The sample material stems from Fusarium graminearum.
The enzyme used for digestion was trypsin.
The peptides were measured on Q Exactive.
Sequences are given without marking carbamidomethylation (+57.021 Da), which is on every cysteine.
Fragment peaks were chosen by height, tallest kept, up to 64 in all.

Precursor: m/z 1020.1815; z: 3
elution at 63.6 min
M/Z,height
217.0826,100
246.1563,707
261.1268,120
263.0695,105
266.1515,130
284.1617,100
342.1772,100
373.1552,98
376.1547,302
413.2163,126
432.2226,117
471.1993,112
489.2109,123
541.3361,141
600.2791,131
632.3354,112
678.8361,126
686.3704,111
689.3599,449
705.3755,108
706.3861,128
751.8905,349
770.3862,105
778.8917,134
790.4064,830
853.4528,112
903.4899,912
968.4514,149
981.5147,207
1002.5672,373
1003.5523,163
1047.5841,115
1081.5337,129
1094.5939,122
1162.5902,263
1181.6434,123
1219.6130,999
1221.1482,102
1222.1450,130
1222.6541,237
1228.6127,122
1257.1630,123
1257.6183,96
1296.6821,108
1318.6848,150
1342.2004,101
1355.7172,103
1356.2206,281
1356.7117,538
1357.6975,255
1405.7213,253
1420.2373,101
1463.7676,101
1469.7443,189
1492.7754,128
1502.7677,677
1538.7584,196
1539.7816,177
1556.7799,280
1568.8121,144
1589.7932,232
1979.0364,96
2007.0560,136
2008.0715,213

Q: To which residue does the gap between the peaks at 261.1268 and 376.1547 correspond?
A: That is a gap of 115.0279, so it matches aspartate (D) (residue mass 115.0269).

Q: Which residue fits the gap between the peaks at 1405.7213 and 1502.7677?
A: The residue matching the gap of 97.0464 is proline (P), residue mass 97.0528.

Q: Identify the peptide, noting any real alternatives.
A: LM[+15.9949]DPASVTHIFQLSPSVGCVITGSIADAR
ID confidence: 99%

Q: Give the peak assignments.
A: 1219.6130 [y12], 903.4899 [y9], 790.4064 [y8], 246.1563 [y2], 1502.7677 [y15], 689.3599 [y7], 1002.5672 [y10], 751.8905 [y15++], 376.1547 [b3], 1556.7799 [b14], 1162.5902 [y11], 1405.7213 [y14], 1589.7932 [y16], 1538.7584 [b14-H2O], 1469.7443 [b13], 1318.6848 [y13], 968.4514 [b9], 778.8917 [b14++], 600.2791 [internal PSVGCV], 266.1515 [internal PSV-H2O], 1081.5337 [b10], 1492.7754 [b14-CH4SO], 678.8361 [b12++], 1228.6127 [b11], 261.1268 [b2], 432.2226 [y4], 632.3354 [y6], 770.3862 [b14-NH3++], 263.0695 [internal M[+15.9949]D], 1342.2004 [y26++], 284.1617 [internal PSV], 1257.6183 [b24++]

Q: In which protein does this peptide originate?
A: Proteasome alpha-type subunits domain-containing protein (FUG_LOCUS35036, A0A2H3FFK4, Gibberella zeae), residues 57 to 85.

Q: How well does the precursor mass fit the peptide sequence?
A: Theoretical m/z = 1020.1827, thus error = -1.2 ppm.